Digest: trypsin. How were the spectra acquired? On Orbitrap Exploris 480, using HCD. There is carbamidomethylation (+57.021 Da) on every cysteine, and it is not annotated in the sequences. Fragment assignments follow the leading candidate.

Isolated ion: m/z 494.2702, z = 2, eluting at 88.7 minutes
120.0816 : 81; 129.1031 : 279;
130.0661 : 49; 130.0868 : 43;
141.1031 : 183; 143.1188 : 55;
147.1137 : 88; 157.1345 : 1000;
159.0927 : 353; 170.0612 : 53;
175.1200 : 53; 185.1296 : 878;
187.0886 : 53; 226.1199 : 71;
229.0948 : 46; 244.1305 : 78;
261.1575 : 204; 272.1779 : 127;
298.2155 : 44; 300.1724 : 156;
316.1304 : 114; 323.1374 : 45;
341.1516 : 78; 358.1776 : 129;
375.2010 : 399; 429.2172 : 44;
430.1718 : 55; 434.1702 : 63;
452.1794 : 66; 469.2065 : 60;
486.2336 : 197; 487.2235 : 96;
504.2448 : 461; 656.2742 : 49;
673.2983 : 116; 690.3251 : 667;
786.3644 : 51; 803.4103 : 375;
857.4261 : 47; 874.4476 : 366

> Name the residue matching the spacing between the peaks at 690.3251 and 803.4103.
Gap of 113.0852 observed, consistent with residue mass 113.0841 for leucine or isoleucine (L/I).

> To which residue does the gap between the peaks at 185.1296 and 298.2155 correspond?
That is a gap of 113.0859, so it matches leucine or isoleucine (L/I) (residue mass 113.0841).

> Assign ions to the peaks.
y1 147.1137
y2 261.1575
y3 375.2010
y4 504.2448
y5 690.3251
y6 803.4103
y7 874.4476
b2 185.1296
b3 298.2155
y1-H2O 129.1031
y1-NH3 130.0868
y2-NH3 244.1305
y3-NH3 358.1776
y4-H2O 486.2336
y5-NH3 673.2983
y7-NH3 857.4261
y7-NH3(2+) 429.2172
a2 157.1345
int(NN) 229.0948
int(LW-CO) 272.1779
int(LW) 300.1724
int(WE) 316.1304
int(WEN) 430.1718
immonium W 159.0927

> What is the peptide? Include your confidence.
IALWENNK (prob. 99%)

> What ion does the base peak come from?
That peak, m/z 157.1345, is a2: the first 2 residues (IA), charge 1+, minus CO.

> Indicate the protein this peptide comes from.
Low molecular mass lipoprotein 3 (LP3, Q00802), residues 149 to 156; it is shared, with other genes numbering 6.

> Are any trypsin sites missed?
The peptide contains none.